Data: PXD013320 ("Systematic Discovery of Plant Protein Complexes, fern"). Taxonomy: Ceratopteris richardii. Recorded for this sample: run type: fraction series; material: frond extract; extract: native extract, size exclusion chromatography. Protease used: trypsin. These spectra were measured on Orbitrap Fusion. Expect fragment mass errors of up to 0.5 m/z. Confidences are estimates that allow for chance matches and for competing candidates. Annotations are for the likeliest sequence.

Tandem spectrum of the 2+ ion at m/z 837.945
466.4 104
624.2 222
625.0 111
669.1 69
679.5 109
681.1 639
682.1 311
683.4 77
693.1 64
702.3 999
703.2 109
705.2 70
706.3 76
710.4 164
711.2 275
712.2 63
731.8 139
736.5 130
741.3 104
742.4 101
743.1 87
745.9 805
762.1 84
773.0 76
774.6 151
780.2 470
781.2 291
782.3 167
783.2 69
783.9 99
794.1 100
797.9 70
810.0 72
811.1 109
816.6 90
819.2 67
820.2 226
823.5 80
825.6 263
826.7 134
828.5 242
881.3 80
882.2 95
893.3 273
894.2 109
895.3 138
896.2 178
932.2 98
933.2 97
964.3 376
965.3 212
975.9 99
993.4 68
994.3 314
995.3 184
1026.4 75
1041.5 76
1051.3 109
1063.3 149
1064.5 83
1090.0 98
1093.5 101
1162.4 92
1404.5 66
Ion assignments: 624.2 (y6), 625.0 (y6 13C), 681.1 (y7), 682.1 (y7 13C), 683.4 (a7), 693.1 (b7-18), 702.3 (y14^2), 711.2 (b7), 712.2 (b7 13C), 745.9 (y15^2), 780.2 (y8), 781.2 (y8 13C), 893.3 (y9), 894.2 (y9 13C), 895.3 (b9), 964.3 (y10), 965.3 (y10 13C), 994.3 (b10), 995.3 (b10 13C), 1051.3 (b11), 1063.3 (y11), 1064.5 (y11 13C)
Potential peptides: {"AISPNEVAIVGGTGSFR": "99%"}
Mods: none | Molecular formula: C73H119N21O24 | Theoretical neutral mass: 1673.8737 Da | Bond coverage: 8 of 16 | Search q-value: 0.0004 | Neutral mass: 1673.875 Da | Order taken from the database: A1-I2, P4-E6, G12-R17